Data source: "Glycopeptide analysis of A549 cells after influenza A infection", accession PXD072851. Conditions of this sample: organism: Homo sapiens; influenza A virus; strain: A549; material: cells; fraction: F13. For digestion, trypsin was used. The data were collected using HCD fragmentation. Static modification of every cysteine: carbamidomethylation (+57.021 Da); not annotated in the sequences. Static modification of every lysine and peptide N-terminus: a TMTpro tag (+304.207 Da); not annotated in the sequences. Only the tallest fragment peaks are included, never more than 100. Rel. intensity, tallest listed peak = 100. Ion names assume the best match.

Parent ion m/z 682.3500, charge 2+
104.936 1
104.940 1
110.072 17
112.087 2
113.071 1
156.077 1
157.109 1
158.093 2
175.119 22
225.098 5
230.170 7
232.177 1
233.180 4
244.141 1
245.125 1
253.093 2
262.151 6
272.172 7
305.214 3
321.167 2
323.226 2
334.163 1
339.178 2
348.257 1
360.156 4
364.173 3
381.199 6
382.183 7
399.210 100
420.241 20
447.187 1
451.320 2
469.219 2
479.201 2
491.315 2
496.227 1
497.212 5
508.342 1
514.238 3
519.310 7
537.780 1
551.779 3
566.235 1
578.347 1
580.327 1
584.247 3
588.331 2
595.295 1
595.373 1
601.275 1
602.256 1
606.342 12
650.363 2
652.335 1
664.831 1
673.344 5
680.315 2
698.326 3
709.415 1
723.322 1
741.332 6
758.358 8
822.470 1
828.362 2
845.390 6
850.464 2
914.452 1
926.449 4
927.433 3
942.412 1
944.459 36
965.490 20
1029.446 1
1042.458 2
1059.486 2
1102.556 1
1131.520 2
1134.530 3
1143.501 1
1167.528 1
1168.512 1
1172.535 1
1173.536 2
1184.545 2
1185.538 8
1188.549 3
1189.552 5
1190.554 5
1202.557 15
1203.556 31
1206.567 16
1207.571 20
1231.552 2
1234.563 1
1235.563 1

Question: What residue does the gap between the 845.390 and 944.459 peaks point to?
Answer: Here the gap is 99.069, a match for valine (V) with its residue mass of 99.068.

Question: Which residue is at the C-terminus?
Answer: R, that is, arginine.

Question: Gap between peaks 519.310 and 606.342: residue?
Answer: The difference is 87.032, which corresponds to serine (S), residue mass 87.032.

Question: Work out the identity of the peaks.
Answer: 399.210 -> y3 | 944.459 -> y8 | 175.119 -> y1 | 420.241 -> b1 | 965.490 -> b6 | 110.072 -> imm H | 606.342 -> b3 | 758.358 -> y6 | 382.183 -> y3-NH3 | 519.310 -> b2 | 262.151 -> y2 | 845.390 -> y7 | 381.199 -> y3-H2O | 741.332 -> y6-NH3 | 497.212 -> y4-NH3 | 225.098 -> HS internal | 673.344 -> prec-H2O 2+ | 360.156 -> PFD internal | 926.449 -> y8-H2O | 305.214 -> tag ion | 927.433 -> y8-NH3 | 584.247 -> PFDHS internal | 514.238 -> y4 | 551.779 -> b7 2+ | 253.093 -> DH internal | 850.464 -> b5 | 158.093 -> y1-NH3 | 491.315 -> a2 | 112.087 -> imm R-NH3 | 828.362 -> y7-NH3 | 588.331 -> b3-H2O | 578.347 -> a3 | 245.125 -> y2-NH3 | 447.187 -> SPFD internal | 496.227 -> y4-H2O | 822.470 -> a5 | 595.295 -> b8 2+ | 244.141 -> y2-H2O | 157.109 -> y1-H2O | 1102.556 -> b7

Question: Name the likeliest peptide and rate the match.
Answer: DVSPFDHSR
Probability correct: 99%

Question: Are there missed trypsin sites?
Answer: Zero missed sites.

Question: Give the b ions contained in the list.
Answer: b1, b2, b3, b5, b6, b7 and b8.